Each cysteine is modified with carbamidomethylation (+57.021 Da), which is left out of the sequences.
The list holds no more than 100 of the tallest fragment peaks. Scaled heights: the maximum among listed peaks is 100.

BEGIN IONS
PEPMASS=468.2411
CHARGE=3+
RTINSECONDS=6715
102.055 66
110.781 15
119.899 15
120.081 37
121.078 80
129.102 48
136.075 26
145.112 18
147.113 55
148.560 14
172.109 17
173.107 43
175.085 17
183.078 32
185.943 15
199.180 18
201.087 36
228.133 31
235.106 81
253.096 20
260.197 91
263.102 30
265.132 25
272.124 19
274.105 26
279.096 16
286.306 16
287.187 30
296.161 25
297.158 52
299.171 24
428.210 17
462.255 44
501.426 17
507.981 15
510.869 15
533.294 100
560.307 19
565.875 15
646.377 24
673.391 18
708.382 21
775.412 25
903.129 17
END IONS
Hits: {"VQAEAEELASDIK": 0.99}
Modifications: none | Theoretical neutral mass: 1401.6987 Da | Error: +1.9 ppm | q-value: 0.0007 | Protein: Rhodanese domain-containing protein (LOC112287651, A9SUK7) | Position in protein: 472-484 | Protein's organism: Physcomitrium patens | Stretches of unproven order: V1-Q2, A5-E6, S10-D11
Interpreted peaks: y5 at 533.294; y2 at 260.197; immonium E at 102.055; y1 at 147.113; y1-H2O at 129.102; y4 at 462.255; b2 at 228.133; internal-ASD at 274.105; y7 at 775.412; y6 at 646.377; b3 at 299.171; internal-AEA at 272.124; b4 at 428.210

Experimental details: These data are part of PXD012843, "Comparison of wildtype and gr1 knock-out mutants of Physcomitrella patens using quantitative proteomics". The sample derives from Physcomitrium patens. Sample conditions: material: protonema; treatment: high light; time: 1 h; mixed genotypes: wild type background (plastid roGFP2 sensor line) and gr1 knockout. Proteins were cut into peptides with trypsin. MS instrument: Q Exactive | fragmentation: HCD.